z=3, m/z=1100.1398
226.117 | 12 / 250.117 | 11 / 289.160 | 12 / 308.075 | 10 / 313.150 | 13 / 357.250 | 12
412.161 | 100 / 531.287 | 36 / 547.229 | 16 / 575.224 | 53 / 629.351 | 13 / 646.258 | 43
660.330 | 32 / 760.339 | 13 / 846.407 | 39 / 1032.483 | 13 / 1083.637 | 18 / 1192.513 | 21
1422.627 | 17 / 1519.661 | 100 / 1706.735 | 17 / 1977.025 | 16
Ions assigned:
226.117 → int PQ
289.160 → y2
308.075 → int C(cam)M(ox)
313.150 → int PQS
412.161 → b3-NH3
531.287 → y4
575.224 → b4-NH3
646.258 → b5-NH3
660.330 → y5
760.339 → y11++
846.407 → y6
1032.483 → y7
1192.513 → y8
1422.627 → y10
1519.661 → y11
Call: QWNYAC(cam)M(ox)PTPQSLGEPTEC(cam)WWEEINR
Assignment confidence: 0.90
Alternative assignments: n/a
Modifications: carbamidomethylation on C6, oxidation on M7 and carbamidomethylation on C19 | Theoretical neutral mass: 3297.3954 Da | Precursor mass error: +0.7 ppm | Share of listed intensity explained: 83% | Bond coverage: 8 of 25 | Species: Homo sapiens | Neutral mass: 3297.398 Da | Residues the ladder does not order: Q1-E15, T17-E18, E23-I24, N25-R26

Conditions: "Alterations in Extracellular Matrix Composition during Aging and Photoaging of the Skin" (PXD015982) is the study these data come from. Sample: Homo sapiens. Experimental condition: material: skin, hip. For digestion, trypsin was used. The peptides were measured on LTQ Orbitrap Velos.